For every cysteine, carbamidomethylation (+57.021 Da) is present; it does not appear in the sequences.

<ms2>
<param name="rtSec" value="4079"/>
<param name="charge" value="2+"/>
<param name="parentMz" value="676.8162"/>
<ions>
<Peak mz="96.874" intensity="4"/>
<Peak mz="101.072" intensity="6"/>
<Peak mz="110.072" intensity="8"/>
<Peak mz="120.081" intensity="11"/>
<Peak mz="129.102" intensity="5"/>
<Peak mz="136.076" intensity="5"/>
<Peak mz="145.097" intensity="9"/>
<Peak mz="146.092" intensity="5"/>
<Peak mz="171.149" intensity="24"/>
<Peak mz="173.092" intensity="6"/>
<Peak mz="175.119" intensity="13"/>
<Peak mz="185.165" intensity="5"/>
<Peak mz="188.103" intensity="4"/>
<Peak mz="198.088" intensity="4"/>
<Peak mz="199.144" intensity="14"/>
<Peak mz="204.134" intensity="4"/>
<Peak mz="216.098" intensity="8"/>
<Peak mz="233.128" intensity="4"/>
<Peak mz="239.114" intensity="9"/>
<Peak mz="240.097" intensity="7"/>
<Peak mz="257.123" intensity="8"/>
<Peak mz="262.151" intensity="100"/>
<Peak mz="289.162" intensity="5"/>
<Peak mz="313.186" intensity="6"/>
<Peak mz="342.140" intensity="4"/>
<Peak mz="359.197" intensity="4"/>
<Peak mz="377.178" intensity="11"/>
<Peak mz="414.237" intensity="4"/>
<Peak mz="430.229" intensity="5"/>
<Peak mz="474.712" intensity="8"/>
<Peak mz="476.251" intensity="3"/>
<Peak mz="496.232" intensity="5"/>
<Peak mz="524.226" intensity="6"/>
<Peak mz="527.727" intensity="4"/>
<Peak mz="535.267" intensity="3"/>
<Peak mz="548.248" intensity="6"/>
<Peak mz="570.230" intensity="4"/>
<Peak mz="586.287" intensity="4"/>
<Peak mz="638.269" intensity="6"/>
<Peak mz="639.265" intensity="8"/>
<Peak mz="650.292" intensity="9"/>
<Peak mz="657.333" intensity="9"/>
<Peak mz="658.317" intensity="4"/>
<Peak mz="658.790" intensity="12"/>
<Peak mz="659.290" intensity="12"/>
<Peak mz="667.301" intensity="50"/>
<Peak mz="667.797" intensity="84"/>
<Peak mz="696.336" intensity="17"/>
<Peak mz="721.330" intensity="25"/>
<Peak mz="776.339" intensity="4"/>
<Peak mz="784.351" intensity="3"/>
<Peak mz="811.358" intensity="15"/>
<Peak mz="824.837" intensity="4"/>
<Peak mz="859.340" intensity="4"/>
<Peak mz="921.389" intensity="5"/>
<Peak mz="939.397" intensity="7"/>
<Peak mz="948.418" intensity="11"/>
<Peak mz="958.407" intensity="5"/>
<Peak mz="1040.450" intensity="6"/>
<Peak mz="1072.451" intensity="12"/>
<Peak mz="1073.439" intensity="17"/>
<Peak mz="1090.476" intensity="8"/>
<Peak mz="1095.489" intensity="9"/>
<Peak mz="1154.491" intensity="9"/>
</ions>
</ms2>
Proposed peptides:
1. VVNTW[+31.9898]ADM[+15.9949]VNR (0.90)
Elemental formula: C56H89N17O20S | Error: -0.9 ppm | Matched intensity: 20% | Cleavages seen: 8 of 10 | Residues whose order the peaks leave open: M8-V9
Labelled peaks: 175.119 y1, 289.162 y2, 535.267 y4, 650.292 y5, 721.330 y6, 939.397 y7, 1040.450 y8, 1154.491 y9, 199.144 b2, 313.186 b3, 414.237 b4, 657.333 y6-CH4SO, 921.389 y7-H2O, 171.149 a2

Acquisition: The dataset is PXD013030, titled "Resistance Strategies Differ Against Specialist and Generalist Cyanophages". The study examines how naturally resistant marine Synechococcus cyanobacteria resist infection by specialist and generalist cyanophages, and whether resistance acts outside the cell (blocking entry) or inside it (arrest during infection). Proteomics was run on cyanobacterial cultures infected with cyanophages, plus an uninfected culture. Experimental condition: organism: Synechococcus; treatment: cyanophage infection. The protein sample was treated with trypsin for digestion. Fragmentation was carried out by HCD, with Q Exactive as the instrument.